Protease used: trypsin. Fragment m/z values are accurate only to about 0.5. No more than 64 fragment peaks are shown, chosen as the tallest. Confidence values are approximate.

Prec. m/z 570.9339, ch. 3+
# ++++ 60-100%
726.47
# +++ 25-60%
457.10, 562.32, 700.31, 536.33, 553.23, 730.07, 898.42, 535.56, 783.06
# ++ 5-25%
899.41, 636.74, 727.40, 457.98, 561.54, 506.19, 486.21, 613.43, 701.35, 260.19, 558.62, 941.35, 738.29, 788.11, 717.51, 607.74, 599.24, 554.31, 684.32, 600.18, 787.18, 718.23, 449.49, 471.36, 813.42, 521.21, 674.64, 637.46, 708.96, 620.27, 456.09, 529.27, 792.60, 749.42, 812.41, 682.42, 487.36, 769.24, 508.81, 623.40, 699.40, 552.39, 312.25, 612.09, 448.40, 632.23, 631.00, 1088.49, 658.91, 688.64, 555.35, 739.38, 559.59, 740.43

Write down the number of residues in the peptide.
It has 14 residues.

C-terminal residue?
The residue is lysine (K).

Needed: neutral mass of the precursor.
The calculation (m/z − 1.00728) × 3 returns 1709.780 Da.

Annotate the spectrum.
y2 at 260.19, y4 at 486.21, y8^2+ at 506.19, b5 at 553.23, b5 13C at 554.31, b10^2+ at 613.43, y5 at 623.40, y10^2+ at 636.74, b6 at 700.31, b6 13C at 701.35, b12-H2O^2+ at 717.51, b12^2+ at 726.47, y12^2+ at 730.07, y6 at 738.29, y6 13C at 739.38, b13^2+ at 783.06, b7 at 813.42, y7 at 898.42, b9 at 1088.49

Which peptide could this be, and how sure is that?
HDSVNFIC[Carbamidomethyl]DHPEIK
Probability: 99%

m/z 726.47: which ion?
The peak at m/z 726.47 is b12^2+: the first 12 residues (HDSVNFICDHPE), charge 2+.

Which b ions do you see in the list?
b5, b6, b7, b9, b10, b12 and b13.

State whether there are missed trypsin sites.
Missed cleavages: none.

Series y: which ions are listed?
y2, y4, y5, y6, y7, y8, y10 and y12.